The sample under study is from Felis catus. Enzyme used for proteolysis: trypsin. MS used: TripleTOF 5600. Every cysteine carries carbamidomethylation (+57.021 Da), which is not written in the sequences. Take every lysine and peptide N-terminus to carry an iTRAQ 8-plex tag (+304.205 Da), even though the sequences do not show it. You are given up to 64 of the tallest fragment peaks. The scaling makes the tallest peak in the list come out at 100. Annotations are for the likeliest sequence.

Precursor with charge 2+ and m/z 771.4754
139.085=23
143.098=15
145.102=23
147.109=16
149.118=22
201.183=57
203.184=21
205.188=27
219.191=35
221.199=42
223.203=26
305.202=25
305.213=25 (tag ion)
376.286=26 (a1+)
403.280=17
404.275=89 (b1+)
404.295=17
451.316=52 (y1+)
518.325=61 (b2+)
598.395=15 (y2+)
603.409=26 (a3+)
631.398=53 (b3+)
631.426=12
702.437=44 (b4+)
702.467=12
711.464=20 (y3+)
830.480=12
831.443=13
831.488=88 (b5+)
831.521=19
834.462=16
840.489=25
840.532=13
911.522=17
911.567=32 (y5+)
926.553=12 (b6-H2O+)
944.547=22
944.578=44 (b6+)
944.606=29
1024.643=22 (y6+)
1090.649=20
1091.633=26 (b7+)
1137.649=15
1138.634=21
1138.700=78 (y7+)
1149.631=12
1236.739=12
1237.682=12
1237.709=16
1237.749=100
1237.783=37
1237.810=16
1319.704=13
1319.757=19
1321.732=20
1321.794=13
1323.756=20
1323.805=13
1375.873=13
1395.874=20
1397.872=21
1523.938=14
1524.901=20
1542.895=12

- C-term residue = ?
  Lysine (K)

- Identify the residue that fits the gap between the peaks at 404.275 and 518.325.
  Subtraction gives 114.050, which matches the residue mass of asparagine (N) (114.043).

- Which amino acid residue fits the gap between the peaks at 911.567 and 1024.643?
  The difference is 113.076, which corresponds to leucine or isoleucine (L/I), residue mass 113.084.

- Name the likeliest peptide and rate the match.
    VNLAELFK: confident

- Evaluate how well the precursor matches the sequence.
  The theoretical m/z is 771.4792, which gives an error of -4.9 ppm.

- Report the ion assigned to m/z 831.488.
  m/z 831.488 represents b5+, namely the first 5 residues (VNLAE), charge 1+.

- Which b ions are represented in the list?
  b1, b2, b3, b4, b5, b6 and b7.

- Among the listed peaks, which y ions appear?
  y1, y2, y3, y5, y6 and y7.